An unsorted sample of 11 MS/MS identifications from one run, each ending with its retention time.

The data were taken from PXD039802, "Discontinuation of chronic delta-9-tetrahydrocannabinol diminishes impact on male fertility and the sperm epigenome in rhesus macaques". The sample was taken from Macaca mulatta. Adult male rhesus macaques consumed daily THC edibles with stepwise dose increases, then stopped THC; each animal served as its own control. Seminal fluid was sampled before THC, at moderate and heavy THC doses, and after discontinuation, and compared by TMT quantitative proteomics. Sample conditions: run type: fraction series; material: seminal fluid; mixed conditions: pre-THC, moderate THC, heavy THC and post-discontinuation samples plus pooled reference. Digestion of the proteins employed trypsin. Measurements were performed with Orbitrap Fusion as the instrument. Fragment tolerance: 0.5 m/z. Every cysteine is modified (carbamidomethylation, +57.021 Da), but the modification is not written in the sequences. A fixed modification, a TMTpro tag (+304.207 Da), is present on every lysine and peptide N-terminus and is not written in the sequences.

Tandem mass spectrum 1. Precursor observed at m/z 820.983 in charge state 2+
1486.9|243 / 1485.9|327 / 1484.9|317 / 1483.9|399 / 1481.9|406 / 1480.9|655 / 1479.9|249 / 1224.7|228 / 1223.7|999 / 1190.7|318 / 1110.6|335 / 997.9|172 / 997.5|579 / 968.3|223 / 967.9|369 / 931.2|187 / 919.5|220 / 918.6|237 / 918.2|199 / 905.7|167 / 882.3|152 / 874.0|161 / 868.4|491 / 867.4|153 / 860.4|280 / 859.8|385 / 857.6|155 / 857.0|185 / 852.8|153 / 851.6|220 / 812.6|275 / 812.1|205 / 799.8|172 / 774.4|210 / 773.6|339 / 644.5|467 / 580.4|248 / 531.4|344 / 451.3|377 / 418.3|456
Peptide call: ILIECQEK (confidence 0.99)
Peak identities:
ion	m/z
y1 +K	451.3
y2 +E	580.4
y4 +CQ	868.4
y5 +E	997.5
y6 +I	1110.6
y7 +L	1223.7
b1 +I	418.3
b2 +L	531.4
b3 +I	644.5
b4 +E	773.6
b7 +CQE	1190.7
prec-H2O^2+	812.1
b4 13C	774.4
y7 13C	1224.7
RT (min): 70.0

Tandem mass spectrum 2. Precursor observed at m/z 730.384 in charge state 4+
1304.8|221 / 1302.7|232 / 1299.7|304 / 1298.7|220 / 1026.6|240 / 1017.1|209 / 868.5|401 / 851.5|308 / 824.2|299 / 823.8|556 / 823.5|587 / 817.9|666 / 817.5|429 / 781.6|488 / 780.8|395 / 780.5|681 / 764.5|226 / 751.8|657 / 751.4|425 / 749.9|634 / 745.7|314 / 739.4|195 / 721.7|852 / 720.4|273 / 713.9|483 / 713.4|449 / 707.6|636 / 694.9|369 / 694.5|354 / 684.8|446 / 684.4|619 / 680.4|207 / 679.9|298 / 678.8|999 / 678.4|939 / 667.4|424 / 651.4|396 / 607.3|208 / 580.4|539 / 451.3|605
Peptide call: QDKHYGYNSYSVSNSEK (confidence 0.99)
Peak identities:
ion	m/z
y1 +K	451.3
y2 +E	580.4
y3 +S	667.4
y5 +SN	868.5
y9	1304.8
b9^2+	851.5
b11^3+ +YS	651.4
b12^3+ +V	684.4
b13^3+ +S	713.4
b15^3+ +NS	780.5
y4-NH3	764.5
b12-H2O^2+	1017.1
RT (min): 50.7

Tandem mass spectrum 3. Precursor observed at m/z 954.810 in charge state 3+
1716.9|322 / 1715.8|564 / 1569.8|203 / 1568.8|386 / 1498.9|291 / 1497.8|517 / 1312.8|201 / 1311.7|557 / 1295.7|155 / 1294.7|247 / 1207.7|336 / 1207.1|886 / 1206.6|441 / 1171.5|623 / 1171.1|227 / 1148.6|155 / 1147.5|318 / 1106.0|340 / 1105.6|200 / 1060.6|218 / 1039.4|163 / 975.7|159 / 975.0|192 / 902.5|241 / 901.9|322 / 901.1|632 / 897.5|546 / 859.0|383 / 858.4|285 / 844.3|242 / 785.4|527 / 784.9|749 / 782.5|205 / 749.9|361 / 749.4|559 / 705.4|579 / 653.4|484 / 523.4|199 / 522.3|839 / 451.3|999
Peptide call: TLSVSQDEFWAFSYDEMAK (confidence 0.99)
Peak identities:
ion	m/z
y1 +K	451.3
y2 +A	522.3
y3 +M	653.4
y4 +E	782.5
y5 +D	897.5
y6 +Y	1060.6
y7 +S	1147.5
y8 +F	1294.7
b4	705.4
b9	1311.7
b10 +W	1497.8
b10^2+	749.4
b11 +A	1568.8
b11^2+	784.9
b12 +F	1715.8
b12^2+	858.4
b16^2+	1105.6
b17^2+ +M	1171.5
b18^2+ +A	1206.6
y2 13C	523.4
y7 13C	1148.6
y8 13C	1295.7
b9 13C	1312.8
b10 13C	1498.9
b11 13C	1569.8
b12 13C	1716.9
RT (min): 116.0

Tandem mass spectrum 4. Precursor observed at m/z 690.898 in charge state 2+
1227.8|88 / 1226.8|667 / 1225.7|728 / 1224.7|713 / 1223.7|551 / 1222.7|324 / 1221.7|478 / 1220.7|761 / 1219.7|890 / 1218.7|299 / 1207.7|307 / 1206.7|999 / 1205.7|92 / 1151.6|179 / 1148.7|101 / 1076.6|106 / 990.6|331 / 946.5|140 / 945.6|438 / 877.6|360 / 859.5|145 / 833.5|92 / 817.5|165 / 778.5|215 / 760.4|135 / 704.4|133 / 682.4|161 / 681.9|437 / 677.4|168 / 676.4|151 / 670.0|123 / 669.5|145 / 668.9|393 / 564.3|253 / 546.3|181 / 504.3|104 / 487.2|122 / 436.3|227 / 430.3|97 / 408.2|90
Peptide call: MQLTVLTDR (confidence 0.99)
Peak identities:
ion	m/z
y4	504.3
y6 +TV	704.4
y7 +L	817.5
y8 +Q	945.6
b1 +M	436.3
b2 +Q	564.3
b3 +L	677.4
b4 +T	778.5
b5 +V	877.6
b6 +L	990.6
b8 +TD	1206.7
y4-NH3	487.2
b2-H2O	546.3
b4-H2O	760.4
b5-H2O	859.5
a1	408.2
prec-H2O^2+	681.9
y8 13C	946.5
b8 13C	1207.7
RT (min): 75.7

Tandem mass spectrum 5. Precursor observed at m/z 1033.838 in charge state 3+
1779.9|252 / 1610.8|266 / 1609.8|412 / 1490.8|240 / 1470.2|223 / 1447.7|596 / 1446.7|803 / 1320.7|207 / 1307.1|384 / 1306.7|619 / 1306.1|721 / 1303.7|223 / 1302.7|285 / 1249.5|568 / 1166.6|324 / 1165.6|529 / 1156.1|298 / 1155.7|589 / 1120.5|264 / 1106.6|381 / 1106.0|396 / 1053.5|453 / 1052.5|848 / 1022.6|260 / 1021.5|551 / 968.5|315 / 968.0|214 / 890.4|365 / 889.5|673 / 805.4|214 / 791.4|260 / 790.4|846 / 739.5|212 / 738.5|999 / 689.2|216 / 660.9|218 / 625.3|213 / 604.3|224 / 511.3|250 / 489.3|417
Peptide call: DGFNPADVEAGLYGSHLYVWDWQR (confidence 0.99)
Peak identities:
ion	m/z
y3 +WQR	489.3
y4 +D	604.3
y5 +W	790.4
y6 +V	889.5
y7 +Y	1052.5
y8 +L	1165.6
y9 +H	1302.7
y11 +GS	1446.7
y12 +Y	1609.8
y12^2+	805.4
y14 +GL	1779.9
b4	738.5
b7 +PAD	1021.5
b7^2+	511.3
b8 +V	1120.5
b9 +E	1249.5
b9^2+	625.3
b10 +A	1320.7
b12 +GL	1490.8
b16^2+	968.5
b18^2+ +LY	1106.0
b19^2+ +V	1155.7
b21^2+ +WD	1306.1
y16^3+ or b10^2+	660.9
b4 13C	739.5
y5 13C	791.4
b7 13C	1022.6
y7 13C	1053.5
y8 13C	1166.6
y9 13C	1303.7
y11 13C	1447.7
y12 13C	1610.8
RT (min): 113.8

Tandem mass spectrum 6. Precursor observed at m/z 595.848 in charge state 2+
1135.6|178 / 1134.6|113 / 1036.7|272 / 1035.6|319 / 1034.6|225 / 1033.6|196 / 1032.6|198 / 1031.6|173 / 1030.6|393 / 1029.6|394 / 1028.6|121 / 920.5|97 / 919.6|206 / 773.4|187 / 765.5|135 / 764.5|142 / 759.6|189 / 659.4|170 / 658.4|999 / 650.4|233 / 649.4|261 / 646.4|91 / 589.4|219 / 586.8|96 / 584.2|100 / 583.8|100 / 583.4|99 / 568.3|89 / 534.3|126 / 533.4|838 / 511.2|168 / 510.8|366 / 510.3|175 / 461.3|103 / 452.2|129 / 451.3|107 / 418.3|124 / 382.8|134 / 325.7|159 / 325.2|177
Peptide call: LDIICPR (confidence 0.98)
Peak identities:
ion	m/z
y5	658.4
y6 +D	773.4
b1 +L	418.3
b2 +D	533.4
b3 +I	646.4
b4 +I	759.6
b5 +C	919.6
prec-H2O^2+	586.8
b2 13C	534.3
y5 13C	659.4
b5 13C	920.5
RT (min): 71.8

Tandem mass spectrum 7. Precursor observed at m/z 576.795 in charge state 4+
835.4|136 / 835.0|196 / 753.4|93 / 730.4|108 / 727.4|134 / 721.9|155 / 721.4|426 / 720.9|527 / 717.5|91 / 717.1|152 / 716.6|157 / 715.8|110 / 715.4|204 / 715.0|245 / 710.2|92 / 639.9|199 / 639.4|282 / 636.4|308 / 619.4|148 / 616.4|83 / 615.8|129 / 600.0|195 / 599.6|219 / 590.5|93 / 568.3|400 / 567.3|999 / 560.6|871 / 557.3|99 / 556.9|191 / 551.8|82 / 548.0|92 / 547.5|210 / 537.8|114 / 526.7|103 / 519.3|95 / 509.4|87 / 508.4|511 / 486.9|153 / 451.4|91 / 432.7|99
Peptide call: FDCHYCRDPLQGK (confidence 0.99)
Peak identities:
ion	m/z
y1 +K	451.4
y2 +G	508.4
y3 +Q	636.4
y8^2+	639.4
y9^2+ +Y	720.9
b2 +FD	567.3
b3 +C	727.4
b4^2+ +H	432.7
b10^2+	835.0
y2 13C	509.4
b2 13C	568.3
RT (min): 61.4

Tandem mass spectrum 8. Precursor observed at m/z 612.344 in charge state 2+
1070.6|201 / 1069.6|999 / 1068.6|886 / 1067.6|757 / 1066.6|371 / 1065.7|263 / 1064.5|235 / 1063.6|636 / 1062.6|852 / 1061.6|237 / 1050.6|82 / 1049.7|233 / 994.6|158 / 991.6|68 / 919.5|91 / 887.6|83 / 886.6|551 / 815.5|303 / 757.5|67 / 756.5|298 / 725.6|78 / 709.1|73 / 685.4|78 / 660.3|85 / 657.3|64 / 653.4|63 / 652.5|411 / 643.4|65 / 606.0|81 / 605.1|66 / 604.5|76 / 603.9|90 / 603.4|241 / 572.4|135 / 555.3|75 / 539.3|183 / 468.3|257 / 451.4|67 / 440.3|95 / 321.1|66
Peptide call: YAIYAYR (confidence 0.99)
Peak identities:
ion	m/z
y4	572.4
y5 +I	685.4
y6 +A	756.5
b1 +Y	468.3
b2 +A	539.3
b3 +I	652.5
b4 +Y	815.5
b5 +A	886.6
b6 +Y	1049.7
y2-NH3	321.1
y4-NH3	555.3
a1	440.3
prec-H2O^2+	603.4
b3 13C	653.4
y6 13C	757.5
b5 13C	887.6
b6 13C	1050.6
RT (min): 64.3

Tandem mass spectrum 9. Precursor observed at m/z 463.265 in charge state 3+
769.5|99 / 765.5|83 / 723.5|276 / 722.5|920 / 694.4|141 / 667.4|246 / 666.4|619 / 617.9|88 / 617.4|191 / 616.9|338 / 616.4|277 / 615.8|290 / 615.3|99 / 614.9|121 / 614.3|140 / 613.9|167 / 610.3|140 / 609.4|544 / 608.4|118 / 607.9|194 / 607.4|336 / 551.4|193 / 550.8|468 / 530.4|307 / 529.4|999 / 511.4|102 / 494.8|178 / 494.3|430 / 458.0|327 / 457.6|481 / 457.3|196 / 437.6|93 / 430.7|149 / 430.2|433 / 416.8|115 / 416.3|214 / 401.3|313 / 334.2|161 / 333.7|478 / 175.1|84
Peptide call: SCGLHQLLR (confidence 0.99)
Peak identities:
ion	m/z
y1 +R	175.1
y3 +LL	401.3
y4 +Q	529.4
y5 +H	666.4
y5^2+	333.7
b3 +SCG	609.4
b4 +L	722.5
b5^2+ +H	430.2
b6^2+ +Q	494.3
b7^2+ +L	550.8
b8^2+ +L	607.4
prec-H2O^3+	457.6
y4 13C	530.4
b3 13C	610.3
y5 13C	667.4
b4 13C	723.5
RT (min): 49.8

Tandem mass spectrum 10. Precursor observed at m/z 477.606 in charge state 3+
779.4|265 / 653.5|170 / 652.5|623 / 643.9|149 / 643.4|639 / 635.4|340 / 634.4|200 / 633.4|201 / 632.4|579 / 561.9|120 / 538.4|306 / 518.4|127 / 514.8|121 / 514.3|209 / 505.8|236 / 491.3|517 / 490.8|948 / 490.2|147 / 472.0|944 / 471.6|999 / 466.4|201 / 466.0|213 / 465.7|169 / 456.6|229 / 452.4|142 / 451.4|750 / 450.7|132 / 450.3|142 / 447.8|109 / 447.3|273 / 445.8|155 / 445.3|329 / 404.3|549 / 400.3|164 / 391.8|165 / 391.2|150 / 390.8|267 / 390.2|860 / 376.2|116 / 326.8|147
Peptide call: VPMM(+15.99)NSK (confidence 0.98)
Peak identities:
ion	m/z
y1 +K	451.4
y2 +S	538.4
y3 +N	652.5
y3^2+	326.8
y4^2+ +M(+15.99)	400.3
y5^2+ +M	466.0
y6^2+ +P	514.3
b1 +V	404.3
b3 +PM	632.4
b4 +M(+15.99)	779.4
b4^2+	390.2
b5^2+ +N	447.3
b6^2+ +S	490.8
prec-H2O^3+	471.6
y1 13C	452.4
b3 13C	633.4
y3 13C	653.5
RT (min): 49.2

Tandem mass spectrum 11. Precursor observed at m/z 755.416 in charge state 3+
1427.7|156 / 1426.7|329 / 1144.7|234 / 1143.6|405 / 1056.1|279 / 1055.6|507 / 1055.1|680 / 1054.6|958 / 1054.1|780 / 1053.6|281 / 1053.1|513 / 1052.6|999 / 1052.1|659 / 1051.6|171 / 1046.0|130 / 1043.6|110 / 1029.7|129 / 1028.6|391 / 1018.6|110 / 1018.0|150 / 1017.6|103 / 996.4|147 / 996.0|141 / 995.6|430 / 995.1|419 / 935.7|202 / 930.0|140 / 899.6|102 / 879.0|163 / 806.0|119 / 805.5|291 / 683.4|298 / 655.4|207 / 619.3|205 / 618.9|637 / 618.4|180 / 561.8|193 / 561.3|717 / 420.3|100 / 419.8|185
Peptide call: TKPADDEMLFIYGR (confidence 0.99)
Peak identities:
ion	m/z
y5	655.4
y7 +ML	899.6
y8 +E	1028.6
y9 +D	1143.6
y12 +PAD	1426.7
y13^2+ +K	930.0
b2^2+ +TK	419.8
b5^2+ +PAD	561.3
b6^2+ +D	618.9
b7^2+ +E	683.4
b9^2+ +ML	805.5
b10^2+ +F	879.0
b13^2+ +IYG	1046.0
b3 or b11^2+	935.7
y8 13C	1029.7
y9 13C	1144.7
y12 13C	1427.7
RT (min): 81.8